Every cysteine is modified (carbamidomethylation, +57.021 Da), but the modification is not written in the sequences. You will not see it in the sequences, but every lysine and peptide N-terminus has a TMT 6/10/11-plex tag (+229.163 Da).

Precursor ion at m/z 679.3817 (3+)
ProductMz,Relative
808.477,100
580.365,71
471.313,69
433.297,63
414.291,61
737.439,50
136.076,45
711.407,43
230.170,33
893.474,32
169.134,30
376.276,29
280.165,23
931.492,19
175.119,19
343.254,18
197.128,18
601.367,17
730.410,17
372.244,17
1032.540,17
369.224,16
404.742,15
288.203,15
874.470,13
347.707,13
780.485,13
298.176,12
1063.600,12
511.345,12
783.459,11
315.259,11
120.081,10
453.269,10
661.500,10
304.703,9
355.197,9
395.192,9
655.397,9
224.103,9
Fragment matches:
376.276 → y1 +K
433.297 → y2 +G
580.365 → y3 +F
711.407 → y4 +M
874.470 → y5 +Y
931.492 → y6 +G
1032.540 → y7 +T
343.254 → b1 +I
414.291 → b2 +A
511.345 → b3 +P
737.439 → b5 +PE
808.477 → b6 +A
315.259 → a1
780.485 → a6
169.134 → internal PV-CO
197.128 → internal PV
280.165 → internal PVT-H2O
298.176 → internal PVT
355.197 → internal PVTG
395.192 → internal APPE
120.081 → imm(F)
136.076 → imm(Y)
230.170 → intact tag
Likeliest peptide: IAPPEAPVTGYMFGK
Estimated confidence: secure
Alternative assignments: -
Mods: only the fixed ones | Monoisotopic mass: 2035.1218 Da | Precursor error: +0.7 ppm | Intensity explained: 70% | Bonds covered: 12 of 14 | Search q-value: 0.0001 | Species: Rattus norvegicus | Order taken from the database: P4-E5, P7-V8

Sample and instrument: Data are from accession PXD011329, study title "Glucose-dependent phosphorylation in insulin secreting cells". Species of origin: Rattus norvegicus. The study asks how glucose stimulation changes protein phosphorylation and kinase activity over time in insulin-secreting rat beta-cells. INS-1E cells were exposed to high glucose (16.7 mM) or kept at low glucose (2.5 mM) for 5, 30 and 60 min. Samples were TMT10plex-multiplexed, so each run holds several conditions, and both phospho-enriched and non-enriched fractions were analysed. Sample details: strain: INS-1E; material: cell lysate; medium: Krebs-Ringer bicarbonate HEPES buffer; multiplexed conditions: high glucose 16.7 mM and low glucose 2.5 mM at 5, 30 and 60 min. The proteins had been digested by trypsin. Measurements were performed with LTQ Orbitrap Elite as the instrument.